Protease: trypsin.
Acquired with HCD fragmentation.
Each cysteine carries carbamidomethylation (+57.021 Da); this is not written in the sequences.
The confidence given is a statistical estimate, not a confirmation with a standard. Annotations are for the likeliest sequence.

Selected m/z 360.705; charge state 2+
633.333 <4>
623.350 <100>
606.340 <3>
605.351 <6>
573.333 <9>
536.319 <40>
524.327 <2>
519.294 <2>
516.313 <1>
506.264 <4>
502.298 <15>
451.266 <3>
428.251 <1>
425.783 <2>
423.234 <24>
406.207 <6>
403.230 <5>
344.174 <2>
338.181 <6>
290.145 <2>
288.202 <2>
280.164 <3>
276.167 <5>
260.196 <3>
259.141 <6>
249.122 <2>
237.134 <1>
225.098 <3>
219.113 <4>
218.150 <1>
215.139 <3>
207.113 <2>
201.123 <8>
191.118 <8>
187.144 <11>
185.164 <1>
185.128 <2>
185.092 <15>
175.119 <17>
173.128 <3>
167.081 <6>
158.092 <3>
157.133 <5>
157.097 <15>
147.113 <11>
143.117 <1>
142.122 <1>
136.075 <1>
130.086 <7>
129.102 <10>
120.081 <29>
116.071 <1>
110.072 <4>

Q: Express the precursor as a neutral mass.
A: With 1.00728 as the proton mass, (m/z − 1.00728) × 2 = 719.395 Da.

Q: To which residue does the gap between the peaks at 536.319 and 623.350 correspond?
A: For a gap of 87.031, the match is serine (S), with residue mass 87.032.

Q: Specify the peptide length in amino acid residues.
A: 6 residues in total.

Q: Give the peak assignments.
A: 623.35 y5; 536.32 y4; 120.08 Imm-F; 423.23 y3; 175.12 y1; 157.10 a2; 185.09 b2; 201.12 int. SI; 406.21 y3-NH3; 259.14 y2-NH3; 167.08 b2-H2O; 276.17 y2; 280.16 b3-H2O; 158.09 y1-NH3; 173.13 int. SI-CO; 249.12 int. FT; 519.29 y4-NH3

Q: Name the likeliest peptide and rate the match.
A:
- PSIFTR: high

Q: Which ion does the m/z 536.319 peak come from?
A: Ion y4 is the peak at m/z 536.319: the last 4 residues (IFTR), charge 1+.

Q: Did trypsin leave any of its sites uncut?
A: No.